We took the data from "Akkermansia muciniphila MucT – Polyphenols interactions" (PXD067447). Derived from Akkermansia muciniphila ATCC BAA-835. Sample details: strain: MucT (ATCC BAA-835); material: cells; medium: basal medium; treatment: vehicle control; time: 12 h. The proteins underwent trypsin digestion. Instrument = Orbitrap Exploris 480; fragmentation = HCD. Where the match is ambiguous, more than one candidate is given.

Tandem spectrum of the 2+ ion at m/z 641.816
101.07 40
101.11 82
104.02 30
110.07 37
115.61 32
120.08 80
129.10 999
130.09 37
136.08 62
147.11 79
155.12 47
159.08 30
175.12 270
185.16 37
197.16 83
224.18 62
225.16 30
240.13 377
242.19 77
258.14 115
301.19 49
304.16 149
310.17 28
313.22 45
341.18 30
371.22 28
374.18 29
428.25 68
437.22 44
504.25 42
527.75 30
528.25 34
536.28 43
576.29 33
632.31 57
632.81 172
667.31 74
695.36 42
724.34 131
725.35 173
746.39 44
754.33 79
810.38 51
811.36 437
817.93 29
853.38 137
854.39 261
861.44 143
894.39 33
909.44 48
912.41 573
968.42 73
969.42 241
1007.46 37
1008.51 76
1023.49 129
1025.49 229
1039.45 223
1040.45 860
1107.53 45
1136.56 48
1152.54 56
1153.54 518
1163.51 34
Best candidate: GTVLTGSTFDER (confidence 0.99)
Elemental formula: C54H87N15O21
Matched intensity: 33%
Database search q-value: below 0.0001
Precursor neutral mass: 1281.617 Da
Assignments: 175.12 y1; 304.16 y2; 667.31 y5; 754.33 y6; 811.36 y7; 912.41 y8; 1025.49 y9; 159.08 b2; 258.14 b3; 371.22 b4; 894.39 y8-H2O; 1007.46 y9-H2O; 504.25 y9-H2O^2; 1107.53 y10-NH3; 240.13 b3-H2O; 632.81 p-H2O^2; 120.08 imm(F)
Likely also present: KLADEGMVFDR (2+), giving 242.19 b2; 313.22 b3; 428.25 b4; 437.22 y3; 536.28 y4; 724.34 y6; 853.38 y7; 968.42 y8; 1039.45 y9; 1152.54 y10